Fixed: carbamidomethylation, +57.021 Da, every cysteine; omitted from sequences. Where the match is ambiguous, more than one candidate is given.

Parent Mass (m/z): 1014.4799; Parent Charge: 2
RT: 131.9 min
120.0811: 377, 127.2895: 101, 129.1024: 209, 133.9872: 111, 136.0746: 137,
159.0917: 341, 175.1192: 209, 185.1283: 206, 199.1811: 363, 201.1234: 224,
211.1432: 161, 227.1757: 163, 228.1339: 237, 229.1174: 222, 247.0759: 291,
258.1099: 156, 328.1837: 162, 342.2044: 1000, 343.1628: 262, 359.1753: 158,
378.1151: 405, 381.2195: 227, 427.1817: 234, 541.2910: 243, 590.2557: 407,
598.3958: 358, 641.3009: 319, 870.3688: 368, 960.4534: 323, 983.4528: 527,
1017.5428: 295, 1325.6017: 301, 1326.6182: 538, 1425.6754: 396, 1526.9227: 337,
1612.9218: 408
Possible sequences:
1. LIDMMVDQVINDMESFK, highly likely, 90%
Modified residues: none
Mass error: +1.9 ppm
Share of listed intensity explained: 42%
Bonds covered: 7 of 16
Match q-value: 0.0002
Protein match: Type VII secretion system accessory factor EsaA (esaA, Q99WU3)
Species: Staphylococcus aureus
Observed mass: 2026.945 Da
Fragment ions: 381.2195: y3, 641.3009: y5, 870.3688: y7, 983.4528: y8, 1325.6017: y11, 227.1757: b2, 342.2044: b3, 129.1024: y1-H2O, 199.1811: a2, 343.1628: internal-VDQ, 378.1151: internal-DMM, 120.0811: imm(F)

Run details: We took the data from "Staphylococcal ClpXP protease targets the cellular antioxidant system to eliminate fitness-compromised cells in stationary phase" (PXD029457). Material from Staphylococcus aureus was analysed. The protease here was trypsin. Instrument = Orbitrap Fusion Lumos.